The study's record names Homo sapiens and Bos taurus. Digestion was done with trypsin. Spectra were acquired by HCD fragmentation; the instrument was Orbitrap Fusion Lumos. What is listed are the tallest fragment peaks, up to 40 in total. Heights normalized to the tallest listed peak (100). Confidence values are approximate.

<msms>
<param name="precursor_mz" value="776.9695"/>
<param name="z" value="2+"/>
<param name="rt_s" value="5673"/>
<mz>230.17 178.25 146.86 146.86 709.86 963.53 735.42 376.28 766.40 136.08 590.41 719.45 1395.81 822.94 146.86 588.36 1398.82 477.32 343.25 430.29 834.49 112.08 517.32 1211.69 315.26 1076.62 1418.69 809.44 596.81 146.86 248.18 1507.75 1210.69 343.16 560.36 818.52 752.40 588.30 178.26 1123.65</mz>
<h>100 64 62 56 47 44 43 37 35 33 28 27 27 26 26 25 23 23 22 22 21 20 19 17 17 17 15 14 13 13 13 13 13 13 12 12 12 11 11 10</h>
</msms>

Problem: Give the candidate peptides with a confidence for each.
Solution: (+229.16)-LSSAFVELTK(+229.16)
ID confidence: firm, 99%
Next best: none found

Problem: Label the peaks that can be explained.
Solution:
- y(1), 376.28
- y(2), 477.32
- y(3), 590.41
- y(4), 719.45
- y(5), 818.52
- y(8), 1123.65
- y(9), 1210.69
- b(1), 343.25
- b(2), 430.29
- b(3), 517.32
- b(4), 588.36
- b(5), 735.42
- b(6), 834.49
- b(7), 963.53
- b(8), 1076.62
- a(1), 315.26
- a(4), 560.36
- intact tag, 230.17
- y(9) isotope, 1211.69

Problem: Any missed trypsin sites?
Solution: The peptide contains none.

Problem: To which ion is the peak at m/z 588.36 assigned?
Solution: For m/z 588.36, the assignment is b(4): the first 4 residues (LSSA), charge 1+.